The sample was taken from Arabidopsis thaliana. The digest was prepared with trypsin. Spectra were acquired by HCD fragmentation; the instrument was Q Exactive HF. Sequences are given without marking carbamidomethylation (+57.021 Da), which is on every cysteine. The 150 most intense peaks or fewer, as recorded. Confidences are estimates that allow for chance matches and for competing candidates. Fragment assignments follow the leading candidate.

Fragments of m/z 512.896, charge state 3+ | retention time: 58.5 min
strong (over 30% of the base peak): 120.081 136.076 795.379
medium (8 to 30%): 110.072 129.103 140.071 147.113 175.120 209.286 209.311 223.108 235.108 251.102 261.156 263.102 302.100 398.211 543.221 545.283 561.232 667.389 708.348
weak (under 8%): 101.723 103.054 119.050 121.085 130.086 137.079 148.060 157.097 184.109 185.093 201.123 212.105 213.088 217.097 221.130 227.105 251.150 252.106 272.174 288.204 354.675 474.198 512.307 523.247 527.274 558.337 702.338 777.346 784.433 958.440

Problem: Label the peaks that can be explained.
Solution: 147.113 [y1+], 261.156 [y2+], 398.211 [y3+], 545.283 [y4+], 708.348 [y5+], 354.675 [y5++], 795.379 [y6+], 958.440 [y7+], 523.247 [y8++], 129.103 [y1-H2O+], 130.086 [y1-NH3+], 527.274 [y4-H2O+], 212.105 [b2-H2O+], 213.088 [b2-NH3+], 474.198 [b4-H2O+], 561.232 [b5-H2O+], 223.108 [int SY-CO], 235.108 [int FD-CO], 251.102 [int SY], 263.102 [int FD], 110.072 [imm H], 120.081 [imm F], 136.076 [imm Y], 121.085 [imm F isotope], 137.079 [imm Y isotope]

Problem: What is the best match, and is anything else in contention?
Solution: QTFDSYSYFHNK
Estimated confidence: high

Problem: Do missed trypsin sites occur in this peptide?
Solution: None present.